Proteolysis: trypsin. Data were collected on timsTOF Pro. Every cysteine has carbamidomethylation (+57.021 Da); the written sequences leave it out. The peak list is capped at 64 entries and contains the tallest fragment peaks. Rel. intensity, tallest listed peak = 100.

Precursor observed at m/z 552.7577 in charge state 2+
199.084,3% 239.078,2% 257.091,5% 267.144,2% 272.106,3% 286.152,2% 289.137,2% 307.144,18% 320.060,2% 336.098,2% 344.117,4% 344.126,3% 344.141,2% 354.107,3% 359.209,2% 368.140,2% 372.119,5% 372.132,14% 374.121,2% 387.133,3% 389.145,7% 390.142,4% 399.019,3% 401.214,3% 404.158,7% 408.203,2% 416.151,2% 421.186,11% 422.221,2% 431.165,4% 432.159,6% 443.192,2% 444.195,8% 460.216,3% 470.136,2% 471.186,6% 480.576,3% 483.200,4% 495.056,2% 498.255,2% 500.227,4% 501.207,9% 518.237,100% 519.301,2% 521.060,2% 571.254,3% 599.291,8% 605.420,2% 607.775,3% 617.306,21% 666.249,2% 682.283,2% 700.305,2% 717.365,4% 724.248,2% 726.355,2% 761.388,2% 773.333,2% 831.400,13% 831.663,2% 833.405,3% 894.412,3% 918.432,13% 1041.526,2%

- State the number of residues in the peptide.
  Its length is 9 residues.

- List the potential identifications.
  WSDVVPNCK
Estimated confidence: 99%

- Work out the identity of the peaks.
  518.237 is y4, 617.306 is y5, 307.144 is y2, 372.132 is int. PNC, 831.400 is y7, 918.432 is y8, 421.186 is y3, 501.207 is y4-NH3, 404.158 is y3-NH3, 389.145 is b3, 500.227 is y4-H2O

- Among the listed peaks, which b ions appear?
  b3.

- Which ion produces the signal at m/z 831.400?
  It is y7 at m/z 831.400: the last 7 residues (DVVPNCK), charge 1+.

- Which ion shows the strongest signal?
  You are looking at y4 at m/z 518.237, which corresponds to the last 4 residues (PNCK), charge 1+.